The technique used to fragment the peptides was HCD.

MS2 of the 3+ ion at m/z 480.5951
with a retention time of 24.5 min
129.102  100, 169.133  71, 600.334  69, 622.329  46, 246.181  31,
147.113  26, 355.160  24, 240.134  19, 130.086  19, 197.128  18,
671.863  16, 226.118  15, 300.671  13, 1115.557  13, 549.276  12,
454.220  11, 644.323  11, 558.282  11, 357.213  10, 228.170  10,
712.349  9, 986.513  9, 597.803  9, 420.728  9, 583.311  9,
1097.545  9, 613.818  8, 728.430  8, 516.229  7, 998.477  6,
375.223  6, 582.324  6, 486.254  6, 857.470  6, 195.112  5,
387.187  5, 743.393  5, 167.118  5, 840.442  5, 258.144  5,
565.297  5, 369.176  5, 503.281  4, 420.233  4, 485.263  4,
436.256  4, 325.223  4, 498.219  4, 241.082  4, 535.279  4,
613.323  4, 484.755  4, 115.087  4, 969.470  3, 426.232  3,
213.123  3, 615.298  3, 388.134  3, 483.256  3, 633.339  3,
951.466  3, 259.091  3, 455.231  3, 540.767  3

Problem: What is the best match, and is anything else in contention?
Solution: PVKEEEKPQEVK - near certain

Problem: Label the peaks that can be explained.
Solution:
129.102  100 y1-H2O, 169.133  71 a2, 600.334  69 y5, 622.329  46 y10^2, 246.181  31 y2,
147.113  26 y1, 355.160  24 internal PQE, 240.134  19 internal KE-H2O, 130.086  19 y1-NH3, 197.128  18 b2,
671.863  16 y11^2, 226.118  15 internal PQ, 300.671  13 y5^2, 1115.557  13 y9, 549.276  12 y9-H2O^2,
454.220  11 unassigned, 644.323  11 unassigned, 558.282  11 y9^2, 357.213  10 y3-H2O, 228.170  10 y2-H2O,
712.349  9 b6, 986.513  9 y8, 597.803  9 b10^2, 420.728  9 b7^2, 583.311  9 b5,
1097.545  9 y9-H2O, 613.818  8 y10-NH3^2, 728.430  8 y6, 516.229  7 internal KEEE, 998.477  6 unassigned,
375.223  6 y3, 582.324  6 y5-H2O, 486.254  6 y4-NH3, 857.470  6 y7, 195.112  5 unassigned,
387.187  5 internal KEE, 743.393  5 unassigned, 167.118  5 unassigned, 840.442  5 b7, 258.144  5 internal KE,
565.297  5 b5-H2O, 369.176  5 internal KEE-H2O, 503.281  4 y4, 420.233  4 y7-H2O^2, 485.263  4 unassigned,
436.256  4 b4-H2O, 325.223  4 b3, 498.219  4 unassigned, 241.082  4 internal EE-H2O, 535.279  4 unassigned,
613.323  4 y10-H2O^2, 484.755  4 y8-H2O^2, 115.087  4 unassigned, 969.470  3 unassigned, 426.232  3 unassigned,
213.123  3 unassigned, 615.298  3 unassigned, 388.134  3 internal EEE, 483.256  3 internal EKPQ, 633.339  3 unassigned,
951.466  3 unassigned, 259.091  3 internal EE, 455.231  3 unassigned, 540.767  3 unassigned

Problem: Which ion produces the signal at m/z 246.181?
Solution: m/z 246.181 is y2: the last 2 residues (VK), charge 1+.

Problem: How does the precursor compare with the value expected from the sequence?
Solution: Calculation gives m/z 480.5962, hence an error of -2.3 ppm.